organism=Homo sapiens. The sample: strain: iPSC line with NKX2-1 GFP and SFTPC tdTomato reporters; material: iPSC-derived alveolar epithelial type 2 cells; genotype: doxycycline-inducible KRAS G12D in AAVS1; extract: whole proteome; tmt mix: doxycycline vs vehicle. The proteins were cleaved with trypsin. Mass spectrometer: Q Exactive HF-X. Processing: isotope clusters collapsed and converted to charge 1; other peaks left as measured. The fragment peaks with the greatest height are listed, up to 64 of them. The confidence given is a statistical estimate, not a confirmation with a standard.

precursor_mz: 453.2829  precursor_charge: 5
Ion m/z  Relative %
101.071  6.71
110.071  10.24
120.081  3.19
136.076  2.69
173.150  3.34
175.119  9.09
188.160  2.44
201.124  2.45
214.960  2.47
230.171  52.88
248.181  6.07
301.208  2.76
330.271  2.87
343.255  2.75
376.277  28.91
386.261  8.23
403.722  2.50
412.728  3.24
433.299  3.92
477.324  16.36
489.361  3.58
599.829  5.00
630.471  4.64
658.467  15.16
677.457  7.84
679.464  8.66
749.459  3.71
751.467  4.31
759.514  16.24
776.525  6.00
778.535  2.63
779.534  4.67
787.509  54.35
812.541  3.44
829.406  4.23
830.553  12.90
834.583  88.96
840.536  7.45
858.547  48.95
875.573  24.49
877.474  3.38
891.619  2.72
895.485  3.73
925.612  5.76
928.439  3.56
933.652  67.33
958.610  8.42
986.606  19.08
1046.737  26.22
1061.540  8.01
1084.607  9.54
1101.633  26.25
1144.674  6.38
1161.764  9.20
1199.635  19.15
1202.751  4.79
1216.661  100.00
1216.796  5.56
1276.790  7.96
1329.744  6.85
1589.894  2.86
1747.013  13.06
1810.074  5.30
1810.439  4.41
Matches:
1. [TMT6plex]-AK[TMT6plex]EAQDDLVK[TMT6plex]TK[TMT6plex] (confidence 0.99)
PTMs: a TMT 6/10/11-plex tag on the N-terminus, a TMT 6/10/11-plex tag on K2, a TMT 6/10/11-plex tag on K10 and a TMT 6/10/11-plex tag on K12; Chemical formula: C89[13C]16H180N20[15N]4O29; Monoisotopic mass: 2261.3766 Da; Share of listed intensity explained: 76%; Bond coverage: 11 of 11; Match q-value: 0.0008; Neutral mass: 2261.378 Da
Matched peaks: y(1) at 376.277, y(2) at 477.324, y(3) at 834.583, y(4) at 933.652, y(5) at 1046.737, y(6) at 1161.764, y(7) at 1276.790, b(1) at 301.208, b(2) at 658.467, b(3) at 787.509, b(4) at 858.547, b(5) at 986.606, b(6) at 1101.633, b(7) at 1216.661, b(8) at 1329.744, b(4)-H2O at 840.536, b(6)-NH3 at 1084.607, b(7)-NH3 at 1199.635, b(7)-H2O^2 at 599.829, a(2) at 630.471, a(3) at 759.514, a(4) at 830.553, a(5) at 958.610, immonium Q at 101.071, whole tag at 230.171